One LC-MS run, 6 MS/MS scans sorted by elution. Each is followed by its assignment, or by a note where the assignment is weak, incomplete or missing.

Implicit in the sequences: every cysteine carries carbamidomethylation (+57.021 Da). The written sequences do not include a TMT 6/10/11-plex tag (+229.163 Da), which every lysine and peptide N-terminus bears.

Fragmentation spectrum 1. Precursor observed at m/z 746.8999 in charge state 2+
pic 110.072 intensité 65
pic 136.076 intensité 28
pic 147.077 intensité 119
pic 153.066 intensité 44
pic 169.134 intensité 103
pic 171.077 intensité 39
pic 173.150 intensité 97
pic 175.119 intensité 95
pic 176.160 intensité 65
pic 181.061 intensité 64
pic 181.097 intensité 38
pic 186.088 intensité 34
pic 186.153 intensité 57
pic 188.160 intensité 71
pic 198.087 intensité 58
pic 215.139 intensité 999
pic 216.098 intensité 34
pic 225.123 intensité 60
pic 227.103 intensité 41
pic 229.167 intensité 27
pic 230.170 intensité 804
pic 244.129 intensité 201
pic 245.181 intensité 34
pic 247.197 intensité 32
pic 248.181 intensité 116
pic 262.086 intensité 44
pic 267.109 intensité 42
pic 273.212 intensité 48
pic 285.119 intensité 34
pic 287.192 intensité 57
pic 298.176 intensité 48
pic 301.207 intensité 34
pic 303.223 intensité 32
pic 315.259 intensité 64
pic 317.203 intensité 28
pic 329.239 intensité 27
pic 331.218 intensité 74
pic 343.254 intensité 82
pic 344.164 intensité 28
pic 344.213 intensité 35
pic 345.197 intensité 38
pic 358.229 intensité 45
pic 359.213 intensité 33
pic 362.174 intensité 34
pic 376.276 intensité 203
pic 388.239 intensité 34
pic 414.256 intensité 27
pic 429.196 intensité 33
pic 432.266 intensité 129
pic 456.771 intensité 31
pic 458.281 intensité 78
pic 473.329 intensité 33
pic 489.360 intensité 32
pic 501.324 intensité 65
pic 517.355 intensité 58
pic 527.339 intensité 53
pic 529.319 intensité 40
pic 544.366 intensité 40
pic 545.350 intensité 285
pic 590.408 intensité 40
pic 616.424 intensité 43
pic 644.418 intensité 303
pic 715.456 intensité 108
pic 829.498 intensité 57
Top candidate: TTLVANTSNM[Oxidation]PV - almost certain
PTMs: oxidation on M10
Molecular formula: C60[13C]4H110N15[15N]O22S
Theoretical neutral mass: 1491.7806 Da
Backbone bonds with an ion: 8 of 11
Peak labels: 215.139: y(2), 230.170: tag ion, 644.418: b(4), 545.350: b(3), 432.266: b(2), 715.456: b(5), 331.218: b(1), 517.355: a(3), 829.498: b(6), 527.339: b(3)-H2O, 298.176: y(3)-CH4SO, 616.424: a(4), 362.174: y(3), 303.223: a(1), 344.164: y(3)-H2O, 414.256: b(2)-H2O

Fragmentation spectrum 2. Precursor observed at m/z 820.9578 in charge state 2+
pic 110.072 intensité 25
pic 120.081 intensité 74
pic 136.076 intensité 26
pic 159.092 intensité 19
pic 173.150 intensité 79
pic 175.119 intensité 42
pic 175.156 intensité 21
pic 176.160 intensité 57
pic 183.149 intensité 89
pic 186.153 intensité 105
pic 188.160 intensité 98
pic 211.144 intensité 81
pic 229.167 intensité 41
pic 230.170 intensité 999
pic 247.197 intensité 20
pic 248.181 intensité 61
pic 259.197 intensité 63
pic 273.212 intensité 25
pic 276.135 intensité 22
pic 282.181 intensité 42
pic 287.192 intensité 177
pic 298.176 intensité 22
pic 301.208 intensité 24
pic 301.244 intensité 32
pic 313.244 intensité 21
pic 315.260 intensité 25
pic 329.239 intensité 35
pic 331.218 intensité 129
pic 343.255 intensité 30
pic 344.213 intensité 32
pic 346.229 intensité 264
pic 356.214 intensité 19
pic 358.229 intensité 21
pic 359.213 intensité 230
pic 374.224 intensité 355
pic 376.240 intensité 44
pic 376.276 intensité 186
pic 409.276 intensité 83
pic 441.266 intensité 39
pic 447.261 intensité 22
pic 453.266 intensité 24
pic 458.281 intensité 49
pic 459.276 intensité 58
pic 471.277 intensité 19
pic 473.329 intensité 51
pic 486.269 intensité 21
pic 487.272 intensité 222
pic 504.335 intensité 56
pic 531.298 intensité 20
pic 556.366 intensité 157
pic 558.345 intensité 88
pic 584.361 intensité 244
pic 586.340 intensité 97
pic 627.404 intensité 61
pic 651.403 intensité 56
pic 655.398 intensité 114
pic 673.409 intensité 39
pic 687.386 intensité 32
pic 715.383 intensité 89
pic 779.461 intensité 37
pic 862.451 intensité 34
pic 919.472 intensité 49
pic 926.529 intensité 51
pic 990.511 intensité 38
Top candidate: EQVEFGAFQK - almost certain
PTMs: only the fixed ones
Molecular formula: C70[13C]8H119N15[15N]2O21
Theoretical neutral mass: 1639.8976 Da
Backbone bonds with an ion: 9 of 9
Species: Emiliania huxleyi
Peak labels: 230.170: tag ion, 359.213: b(1), 487.272: b(2), 376.276: y(1), 331.218: a(1), 586.340: b(3), 715.383: b(4), 558.345: a(3), 120.081: immonium F, 459.276: a(2), 504.335: y(2), 651.403: y(3), 926.529: y(6), 919.472: b(6), 990.511: b(7), 779.461: y(5), 862.451: b(5), 687.386: a(4), 276.135: internal-FGA

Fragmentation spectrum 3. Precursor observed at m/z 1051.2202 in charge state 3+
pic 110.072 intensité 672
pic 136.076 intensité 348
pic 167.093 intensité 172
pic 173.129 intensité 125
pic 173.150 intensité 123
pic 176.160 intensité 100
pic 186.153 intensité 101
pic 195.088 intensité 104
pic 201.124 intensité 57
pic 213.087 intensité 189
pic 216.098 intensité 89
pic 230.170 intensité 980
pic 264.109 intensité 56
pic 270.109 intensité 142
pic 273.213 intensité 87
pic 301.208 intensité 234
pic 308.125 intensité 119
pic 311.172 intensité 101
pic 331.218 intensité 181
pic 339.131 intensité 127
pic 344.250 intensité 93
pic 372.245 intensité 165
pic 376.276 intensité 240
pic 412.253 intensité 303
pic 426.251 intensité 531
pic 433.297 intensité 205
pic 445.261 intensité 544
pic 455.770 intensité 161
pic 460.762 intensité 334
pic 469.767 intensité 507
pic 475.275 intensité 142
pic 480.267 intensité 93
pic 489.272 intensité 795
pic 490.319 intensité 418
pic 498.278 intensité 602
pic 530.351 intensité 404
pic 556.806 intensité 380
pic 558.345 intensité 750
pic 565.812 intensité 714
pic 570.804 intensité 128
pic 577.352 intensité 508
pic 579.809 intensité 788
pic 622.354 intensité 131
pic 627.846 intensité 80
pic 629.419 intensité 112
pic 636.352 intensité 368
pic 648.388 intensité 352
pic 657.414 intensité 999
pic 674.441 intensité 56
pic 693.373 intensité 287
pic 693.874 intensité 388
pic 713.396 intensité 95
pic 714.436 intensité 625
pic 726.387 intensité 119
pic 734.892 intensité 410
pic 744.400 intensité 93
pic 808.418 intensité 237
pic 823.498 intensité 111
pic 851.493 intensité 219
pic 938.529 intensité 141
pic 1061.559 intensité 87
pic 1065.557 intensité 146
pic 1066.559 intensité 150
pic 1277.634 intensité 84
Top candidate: TNLVGHSGYLNTVTVSPDGSLCASGGK via the M+2 peak - almost certain
PTMs: only the fixed ones
Molecular formula: C129[13C]8H223N35[15N]2O45S
Theoretical neutral mass: 3148.6229 Da
Backbone bonds with an ion: 19 of 26
Species: Emiliania huxleyi
Peak labels: 657.414: b(4), 230.170: tag ion, 489.272: b(8)-H2O^2, 579.809: b(9)^2, 558.345: b(3), 110.072: immonium H, 714.436: b(5), 498.278: b(8)^2, 445.261: b(2), 426.251: b(6)^2, 577.352: y(4), 469.767: b(7)^2, 490.319: y(3), 734.892: b(12)-H2O^2, 530.351: a(3), 693.874: b(11)^2+i, 636.352: b(10)^2, 648.388: y(5), 136.076: immonium Y, 460.762: b(7)-H2O^2, 693.373: b(11)^2, 376.276: y(1), 808.418: y(6), 851.493: b(6), 433.297: y(2), 213.087: internal-PD, 331.218: b(1), 167.093: internal-GH-CO, 1066.559: y(9)+i, 1065.557: y(9), 270.109: internal-PDG, 938.529: b(7), 570.804: b(9)-H2O^2, 173.129: internal-TV-CO, 308.125: internal-SGY, 629.419: a(4), 823.498: a(6), 195.088: internal-GH, 216.098: internal-NT, 1277.634: y(11), 201.124: internal-TV

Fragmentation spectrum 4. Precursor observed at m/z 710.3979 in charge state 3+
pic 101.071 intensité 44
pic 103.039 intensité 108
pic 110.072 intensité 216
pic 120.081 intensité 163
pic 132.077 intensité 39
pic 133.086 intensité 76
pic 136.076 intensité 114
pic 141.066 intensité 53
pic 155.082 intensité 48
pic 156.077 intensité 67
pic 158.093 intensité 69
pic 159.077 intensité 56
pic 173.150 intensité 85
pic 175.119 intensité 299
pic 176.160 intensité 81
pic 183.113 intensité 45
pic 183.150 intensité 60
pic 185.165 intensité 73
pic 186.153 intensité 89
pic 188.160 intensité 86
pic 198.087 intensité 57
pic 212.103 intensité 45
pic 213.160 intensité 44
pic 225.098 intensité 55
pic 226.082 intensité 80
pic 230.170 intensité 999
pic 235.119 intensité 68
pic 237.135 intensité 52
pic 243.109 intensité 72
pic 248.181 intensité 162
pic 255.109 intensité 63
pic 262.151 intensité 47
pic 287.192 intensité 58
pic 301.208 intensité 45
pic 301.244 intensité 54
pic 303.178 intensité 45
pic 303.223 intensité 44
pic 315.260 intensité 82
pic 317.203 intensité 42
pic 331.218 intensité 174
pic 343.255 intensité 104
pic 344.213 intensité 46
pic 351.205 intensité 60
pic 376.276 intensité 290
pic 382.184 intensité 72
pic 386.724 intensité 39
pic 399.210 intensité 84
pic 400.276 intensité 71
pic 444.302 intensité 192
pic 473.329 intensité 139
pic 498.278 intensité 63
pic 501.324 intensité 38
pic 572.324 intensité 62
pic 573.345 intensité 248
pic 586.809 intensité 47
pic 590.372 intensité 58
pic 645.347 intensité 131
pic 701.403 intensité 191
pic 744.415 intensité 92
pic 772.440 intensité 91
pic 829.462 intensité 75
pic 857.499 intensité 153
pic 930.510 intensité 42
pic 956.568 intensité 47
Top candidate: TLEQAGTNQVLVFVHSR via the M+1 peak - almost certain
PTMs: only the fixed ones
Molecular formula: C91[13C]4H155N26[15N]O28
Theoretical neutral mass: 2127.1639 Da
Backbone bonds with an ion: 15 of 16
Peak labels: 230.170: tag ion, 175.119: y(1), 573.345: b(3), 110.072: immonium H, 444.302: b(2), 701.403: b(4), 331.218: b(1), 120.081: immonium F, 857.499: y(7), 645.347: y(5), 744.415: y(6), 772.440: b(5), 399.210: y(3), 829.462: b(6), 382.184: y(3)-NH3, 158.093: y(1)-NH3, 498.278: y(4), 956.568: y(8), 262.151: y(2), 101.071: immonium Q, 303.223: a(1), 930.510: b(7)

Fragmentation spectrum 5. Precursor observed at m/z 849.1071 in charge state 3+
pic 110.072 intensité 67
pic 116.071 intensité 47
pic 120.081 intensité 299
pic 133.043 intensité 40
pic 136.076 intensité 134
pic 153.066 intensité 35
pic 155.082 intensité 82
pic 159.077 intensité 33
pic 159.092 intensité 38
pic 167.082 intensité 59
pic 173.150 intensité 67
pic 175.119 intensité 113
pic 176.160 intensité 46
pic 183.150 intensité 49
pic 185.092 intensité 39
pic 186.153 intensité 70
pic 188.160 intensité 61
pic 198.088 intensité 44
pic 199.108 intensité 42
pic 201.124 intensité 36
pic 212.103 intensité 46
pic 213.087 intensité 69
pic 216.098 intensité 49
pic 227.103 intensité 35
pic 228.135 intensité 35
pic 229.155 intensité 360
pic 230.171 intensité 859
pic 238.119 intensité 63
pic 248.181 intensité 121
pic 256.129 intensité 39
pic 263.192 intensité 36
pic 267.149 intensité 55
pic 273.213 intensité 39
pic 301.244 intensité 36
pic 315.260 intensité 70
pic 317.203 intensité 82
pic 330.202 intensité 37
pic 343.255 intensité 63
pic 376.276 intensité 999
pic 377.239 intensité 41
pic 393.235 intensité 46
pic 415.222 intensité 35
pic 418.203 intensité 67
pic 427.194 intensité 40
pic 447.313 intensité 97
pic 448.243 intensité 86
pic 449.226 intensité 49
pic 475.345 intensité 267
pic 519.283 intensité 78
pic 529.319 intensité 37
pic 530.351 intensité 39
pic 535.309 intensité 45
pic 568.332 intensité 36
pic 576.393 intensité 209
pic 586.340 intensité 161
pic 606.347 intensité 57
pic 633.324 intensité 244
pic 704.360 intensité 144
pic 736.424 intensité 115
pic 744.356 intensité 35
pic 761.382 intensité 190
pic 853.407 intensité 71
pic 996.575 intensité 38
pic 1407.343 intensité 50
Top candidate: SMANAGPGTNGSQFFLCTVK - more likely than not; alternatively SMANAGPGTNGSQFFICTVK - less likely
Peak labels for the leading candidate: 376.276: y(1), 230.171: tag ion, 120.081: immonium F, 475.345: y(2), 633.324: b(4), 576.393: y(3), 761.382: b(6), 704.360: b(5), 736.424: y(4), 448.243: b(2), 317.203: b(1), 155.082: internal-GP, 519.283: b(3), 238.119: internal-PGT-H2O, 216.098: internal-TN, 212.103: internal-GPG, 198.088: internal-TN-H2O, 133.043: immonium C(cam), 427.194: internal-PGTNG, 256.129: internal-PGT, 996.575: y(6), 201.124: internal-TV, 744.356: b(6)-NH3, 159.077: internal-GT

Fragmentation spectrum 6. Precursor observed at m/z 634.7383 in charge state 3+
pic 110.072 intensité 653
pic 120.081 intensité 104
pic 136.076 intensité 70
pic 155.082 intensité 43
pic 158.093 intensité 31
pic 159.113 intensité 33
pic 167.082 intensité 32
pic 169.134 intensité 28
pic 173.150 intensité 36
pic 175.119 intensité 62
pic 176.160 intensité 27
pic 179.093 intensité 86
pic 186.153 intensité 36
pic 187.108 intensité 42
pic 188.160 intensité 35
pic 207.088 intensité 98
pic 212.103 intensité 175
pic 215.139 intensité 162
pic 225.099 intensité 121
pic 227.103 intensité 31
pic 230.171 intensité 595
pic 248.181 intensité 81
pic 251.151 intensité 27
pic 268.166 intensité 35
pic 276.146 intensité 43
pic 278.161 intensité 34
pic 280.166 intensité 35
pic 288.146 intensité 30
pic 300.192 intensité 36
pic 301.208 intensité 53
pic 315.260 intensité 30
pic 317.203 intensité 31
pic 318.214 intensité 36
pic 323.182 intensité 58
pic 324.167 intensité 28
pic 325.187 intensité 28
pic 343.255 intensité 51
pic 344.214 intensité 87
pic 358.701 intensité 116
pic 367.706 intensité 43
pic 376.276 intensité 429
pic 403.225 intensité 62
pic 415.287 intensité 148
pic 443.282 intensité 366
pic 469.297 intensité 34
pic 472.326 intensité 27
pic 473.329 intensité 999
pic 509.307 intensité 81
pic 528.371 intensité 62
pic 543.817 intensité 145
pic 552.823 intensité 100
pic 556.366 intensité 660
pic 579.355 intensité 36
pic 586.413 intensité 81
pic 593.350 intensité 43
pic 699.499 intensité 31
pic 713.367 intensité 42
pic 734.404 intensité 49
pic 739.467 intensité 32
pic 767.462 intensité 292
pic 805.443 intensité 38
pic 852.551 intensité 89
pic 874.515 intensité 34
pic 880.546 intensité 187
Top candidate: GGVLPNIHSVLLPK - almost certain
PTMs: only the fixed ones
Molecular formula: C83[13C]8H154N20[15N]2O21
Theoretical neutral mass: 1901.1868 Da
Backbone bonds with an ion: 11 of 13
Peak labels: 473.329: y(2), 556.366: b(4), 110.072: immonium H, 230.171: tag ion, 376.276: y(1), 443.282: b(3), 767.462: b(6), 880.546: b(7), 212.103: internal-PN, 415.287: a(3), 543.817: b(9)-H2O^2, 225.099: internal-HS, 552.823: b(9)^2, 207.088: internal-HS-H2O, 852.551: a(7), 344.214: b(2), 509.307: b(8)^2, 586.413: y(3), 528.371: a(4), 593.350: b(10)-H2O^2, 187.108: internal-SV, 300.192: internal-SVL, 159.113: internal-SV-CO, 739.467: a(6), 699.499: y(4), 325.187: internal-LPN, 324.167: internal-HSV, 251.151: internal-IH

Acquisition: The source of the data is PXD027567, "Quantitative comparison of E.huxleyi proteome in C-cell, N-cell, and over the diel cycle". Taxonomy: Emiliania huxleyi. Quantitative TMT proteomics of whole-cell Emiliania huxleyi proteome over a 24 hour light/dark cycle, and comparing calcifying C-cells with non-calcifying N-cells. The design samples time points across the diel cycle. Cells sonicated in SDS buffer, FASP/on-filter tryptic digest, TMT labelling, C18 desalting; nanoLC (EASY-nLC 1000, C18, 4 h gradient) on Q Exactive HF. Digestion: trypsin. The peptide ions were fragmented by HCD; the mass spectrometer was Q Exactive HF.